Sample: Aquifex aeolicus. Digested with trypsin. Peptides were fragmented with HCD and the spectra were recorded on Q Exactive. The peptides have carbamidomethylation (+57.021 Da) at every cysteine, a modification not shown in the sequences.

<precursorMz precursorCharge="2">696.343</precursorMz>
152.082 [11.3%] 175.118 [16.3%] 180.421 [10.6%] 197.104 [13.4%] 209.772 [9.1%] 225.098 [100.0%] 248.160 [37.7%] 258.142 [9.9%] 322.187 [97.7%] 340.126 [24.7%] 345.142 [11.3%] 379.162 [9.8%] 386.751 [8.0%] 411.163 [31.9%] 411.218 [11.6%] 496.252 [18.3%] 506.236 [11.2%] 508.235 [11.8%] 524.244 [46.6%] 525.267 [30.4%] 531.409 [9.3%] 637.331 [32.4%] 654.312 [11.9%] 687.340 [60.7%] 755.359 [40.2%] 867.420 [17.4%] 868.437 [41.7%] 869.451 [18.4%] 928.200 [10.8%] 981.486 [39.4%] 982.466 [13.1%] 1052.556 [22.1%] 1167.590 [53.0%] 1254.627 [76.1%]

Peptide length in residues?
12 amino acid residues.

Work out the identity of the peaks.
197.104 a(2), 225.098 b(2), 248.160 y(2), 340.126 b(3), 345.142 int(TEN), 379.162 int(NYT), 411.163 b(4), 496.252 a(5), 506.236 b(5)-H2O, 508.235 y(4)-NH3, 524.244 b(5), 525.267 y(4), 637.331 b(6), 654.312 y(5), 687.340 precursor-H2O 2+, 755.359 y(6), 867.420 b(8), 868.437 y(7), 1052.556 y(9), 1167.590 y(10), 1254.627 y(11)

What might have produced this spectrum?
HSDAIITENYTK
P(correct): 99%

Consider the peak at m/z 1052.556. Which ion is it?
The identity of the m/z 1052.556 peak is y(9): the last 9 residues (AIITENYTK), charge 1+.

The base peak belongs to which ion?
mz=225.098; ion=b(2); description=the first 2 residues (HS), charge 1+

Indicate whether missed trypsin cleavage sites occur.
No missed cleavages.

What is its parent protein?
Gamma-glutamyl phosphate reductase (proA, O67166), residues 346 to 357.